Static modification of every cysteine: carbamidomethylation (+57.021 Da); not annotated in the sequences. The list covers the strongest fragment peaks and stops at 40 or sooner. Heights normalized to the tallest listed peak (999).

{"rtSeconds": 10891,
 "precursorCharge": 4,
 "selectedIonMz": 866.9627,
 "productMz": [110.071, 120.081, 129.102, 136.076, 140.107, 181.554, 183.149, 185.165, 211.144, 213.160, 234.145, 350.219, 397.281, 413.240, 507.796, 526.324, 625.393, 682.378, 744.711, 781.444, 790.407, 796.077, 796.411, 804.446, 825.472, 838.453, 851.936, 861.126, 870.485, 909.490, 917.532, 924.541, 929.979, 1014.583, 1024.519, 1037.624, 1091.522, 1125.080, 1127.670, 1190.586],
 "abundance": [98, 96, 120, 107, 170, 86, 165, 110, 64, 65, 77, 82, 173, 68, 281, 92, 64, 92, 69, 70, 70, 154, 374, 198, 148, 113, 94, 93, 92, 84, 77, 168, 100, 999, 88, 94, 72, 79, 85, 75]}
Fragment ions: 110.071 (Imm-H); 120.081 (Imm-F); 129.102 (y1-18); 183.149 (int IP-28); 185.165 (a2); 211.144 (int IP); 213.160 (b2); 234.145 (y2); 397.281 (b3); 413.240 (b7^2+); 507.796 (y10^2+); 526.324 (b4); 625.393 (b5); 804.446 (y8); 825.472 (b7); 917.532 (y9); 924.541 (b8); 1014.583 (y10); 1037.624 (b9); 1127.670 (y11)
Interpretation: VLK(prop)EVEAVIPDHCIFASNTSALPISEIAAVSK
Confidence: 0.40
Neutral mass: 3463.822 Da

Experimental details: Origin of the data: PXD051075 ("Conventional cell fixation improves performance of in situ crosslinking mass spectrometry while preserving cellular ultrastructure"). The study's record names Escherichia coli and Homo sapiens. Proteins were proteolysed with trypsin. Precursors were fragmented using HCD; instrument: Orbitrap Eclipse.